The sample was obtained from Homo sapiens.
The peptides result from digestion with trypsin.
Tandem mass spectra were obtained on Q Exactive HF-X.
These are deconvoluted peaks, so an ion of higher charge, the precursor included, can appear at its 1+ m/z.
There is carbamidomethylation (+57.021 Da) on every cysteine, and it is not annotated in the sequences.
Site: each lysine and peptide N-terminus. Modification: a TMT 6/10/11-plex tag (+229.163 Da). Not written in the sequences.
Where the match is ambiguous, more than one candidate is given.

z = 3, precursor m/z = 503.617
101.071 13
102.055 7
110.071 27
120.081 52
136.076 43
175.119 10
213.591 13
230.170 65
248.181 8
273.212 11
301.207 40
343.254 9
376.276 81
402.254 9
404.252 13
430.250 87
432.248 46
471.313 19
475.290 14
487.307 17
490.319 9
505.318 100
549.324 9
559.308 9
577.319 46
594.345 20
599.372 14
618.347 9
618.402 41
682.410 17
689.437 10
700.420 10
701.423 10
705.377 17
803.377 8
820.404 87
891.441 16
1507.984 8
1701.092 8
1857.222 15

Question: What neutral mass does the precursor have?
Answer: 1507.829 Da, where the mass equals 3 times (m/z − 1.00728).

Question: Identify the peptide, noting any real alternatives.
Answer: AEFQDALEK, very strong, 99%

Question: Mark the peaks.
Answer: 376.276 y1, 505.318 y2, 618.402 y3, 689.437 y4, 301.207 b1, 430.250 b2, 577.319 b3, 705.377 b4, 820.404 b5, 891.441 b6, 487.307 y2-H2O, 559.308 b3-H2O, 803.377 b5-NH3, 273.212 a1, 402.254 a2, 549.324 a3, 101.071 immonium Q, 102.055 immonium E, 120.081 immonium F, 230.170 intact tag

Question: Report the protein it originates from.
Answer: Complement C4-A (C4A, P0C0L4), residues 317 to 325 (shared; other genes: 1).

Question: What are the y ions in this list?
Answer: y1, y2, y3 and y4.

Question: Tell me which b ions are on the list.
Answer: b1, b2, b3, b4, b5 and b6.